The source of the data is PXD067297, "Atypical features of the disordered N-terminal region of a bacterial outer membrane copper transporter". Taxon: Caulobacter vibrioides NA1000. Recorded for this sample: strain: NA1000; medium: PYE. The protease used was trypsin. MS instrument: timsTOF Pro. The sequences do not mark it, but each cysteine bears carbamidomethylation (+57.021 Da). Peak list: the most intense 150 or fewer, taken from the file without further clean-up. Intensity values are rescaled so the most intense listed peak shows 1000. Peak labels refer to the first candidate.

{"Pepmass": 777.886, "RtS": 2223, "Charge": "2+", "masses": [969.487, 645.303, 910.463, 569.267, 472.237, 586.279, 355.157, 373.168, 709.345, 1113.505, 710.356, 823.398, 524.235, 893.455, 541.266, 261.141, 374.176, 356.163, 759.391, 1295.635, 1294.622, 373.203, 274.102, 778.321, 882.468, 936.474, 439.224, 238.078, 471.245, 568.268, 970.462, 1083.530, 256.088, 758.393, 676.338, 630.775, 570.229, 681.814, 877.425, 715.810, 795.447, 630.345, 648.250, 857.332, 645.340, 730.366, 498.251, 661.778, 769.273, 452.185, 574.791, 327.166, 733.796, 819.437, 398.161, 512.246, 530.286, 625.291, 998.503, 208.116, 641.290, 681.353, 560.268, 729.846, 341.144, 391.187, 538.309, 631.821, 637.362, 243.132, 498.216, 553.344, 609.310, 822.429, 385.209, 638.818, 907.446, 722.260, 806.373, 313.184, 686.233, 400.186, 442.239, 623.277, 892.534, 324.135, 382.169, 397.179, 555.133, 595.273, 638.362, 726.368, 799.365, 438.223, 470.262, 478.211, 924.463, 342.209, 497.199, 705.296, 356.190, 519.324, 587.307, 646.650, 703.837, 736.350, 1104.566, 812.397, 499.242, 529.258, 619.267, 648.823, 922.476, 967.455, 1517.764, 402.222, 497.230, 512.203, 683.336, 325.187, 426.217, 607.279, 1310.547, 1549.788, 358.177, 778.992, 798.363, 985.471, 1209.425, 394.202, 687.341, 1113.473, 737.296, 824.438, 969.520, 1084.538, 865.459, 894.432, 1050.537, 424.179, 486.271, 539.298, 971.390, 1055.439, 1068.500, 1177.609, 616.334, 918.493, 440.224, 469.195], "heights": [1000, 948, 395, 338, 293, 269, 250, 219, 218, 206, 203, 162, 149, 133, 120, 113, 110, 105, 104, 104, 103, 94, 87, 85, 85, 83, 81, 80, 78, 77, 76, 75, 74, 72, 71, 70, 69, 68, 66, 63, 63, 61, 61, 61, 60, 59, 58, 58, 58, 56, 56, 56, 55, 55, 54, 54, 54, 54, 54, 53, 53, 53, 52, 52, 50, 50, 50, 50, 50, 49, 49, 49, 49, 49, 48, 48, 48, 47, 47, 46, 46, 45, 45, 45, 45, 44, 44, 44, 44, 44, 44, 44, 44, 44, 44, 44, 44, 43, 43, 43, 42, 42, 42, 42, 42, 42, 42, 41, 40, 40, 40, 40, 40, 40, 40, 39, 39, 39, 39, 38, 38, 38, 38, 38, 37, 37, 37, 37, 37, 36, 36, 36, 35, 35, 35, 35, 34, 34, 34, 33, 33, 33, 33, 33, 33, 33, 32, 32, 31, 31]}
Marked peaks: y2 +IE = 261.141, y6 = 645.303, y7 +L = 758.393, y9 +PN = 969.487, y10 +N = 1083.530, b3 +DAS = 274.102, b4 +V = 373.168, b5 +V = 472.237, b6 +N = 586.279, b7 +P = 683.336, b9 +NL = 910.463, b13 = 1294.622, y2-H2O = 243.132, b3-H2O = 256.088, b4-H2O = 355.157, b6-H2O = 568.268, a9 = 882.468, int VVN = 313.184, int PNL = 325.187, int NPNL = 439.224, int PTGEI = 498.251, b4-H2O iso1 = 356.163, b4 iso1 = 374.176, int NPNL iso1 = 440.224, y10 iso1 = 1084.538, b13 iso1 = 1295.635
Call: DASVVNPNLPTGEIE (99%)
Share of listed intensity explained: 40% | Backbone bonds with an ion: 8 of 14 | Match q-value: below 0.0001 | Protein: Aspartate--tRNA(Asp/Asn) ligase (aspS, Q9A734) | Residues: 81-95 | Species: Caulobacter vibrioides | Precursor neutral mass: 1553.757 Da | Specificity: one end was not made by the enzyme | Order not fixed by the main ion series: D1-S3, P10-E13, I14-E15